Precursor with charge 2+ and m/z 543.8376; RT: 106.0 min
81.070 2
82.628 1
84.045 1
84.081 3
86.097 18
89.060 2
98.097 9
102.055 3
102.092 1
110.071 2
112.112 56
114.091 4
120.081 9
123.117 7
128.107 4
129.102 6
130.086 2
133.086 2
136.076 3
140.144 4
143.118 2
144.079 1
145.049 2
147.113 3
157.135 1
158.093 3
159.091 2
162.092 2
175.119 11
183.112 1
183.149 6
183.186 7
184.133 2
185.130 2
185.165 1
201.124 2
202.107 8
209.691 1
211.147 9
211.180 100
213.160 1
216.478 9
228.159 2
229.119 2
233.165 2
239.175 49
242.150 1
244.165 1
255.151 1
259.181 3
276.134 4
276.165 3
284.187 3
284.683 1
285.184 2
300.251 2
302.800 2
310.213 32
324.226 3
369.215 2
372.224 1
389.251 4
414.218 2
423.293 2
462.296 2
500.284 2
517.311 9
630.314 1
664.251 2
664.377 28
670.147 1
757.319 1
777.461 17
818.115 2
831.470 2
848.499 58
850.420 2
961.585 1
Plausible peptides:
1) [Delta:H(2)C(2)]-VLALFQLTR - 85%
PTMs: an acetaldehyde adduct on the N-terminus; Bonds covered: 8 of 8; Species: Mus musculus; Neutral mass: 1085.661 Da
Assigned peaks: imm. Q-NH3 = 84.045; imm. L/I = 86.097; a(1) = 98.097; imm. F = 120.081; internal LA-CO = 157.135; y(1)-NH3 = 158.093; y(1) = 175.119; internal LA = 185.130; a(2) = 211.180; b(2) = 239.175; internal QL = 242.150; internal FQ = 276.134; y(2) = 276.165; b(3) = 310.213; y(3)-NH3 = 372.224; y(3) = 389.251; b(4) = 423.293; y(4)-NH3 = 500.284; y(4) = 517.311; y(5) = 664.377; y(6) = 777.461; y(7)-NH3 = 831.470; y(7) = 848.499; y(8) = 961.585

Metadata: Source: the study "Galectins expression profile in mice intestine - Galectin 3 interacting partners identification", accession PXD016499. Source species: Mus musculus. Sample details: strain: C57BL/6; material: jejunum enterocytes. The proteins underwent trypsin digestion. Fragmentation mode: HCD.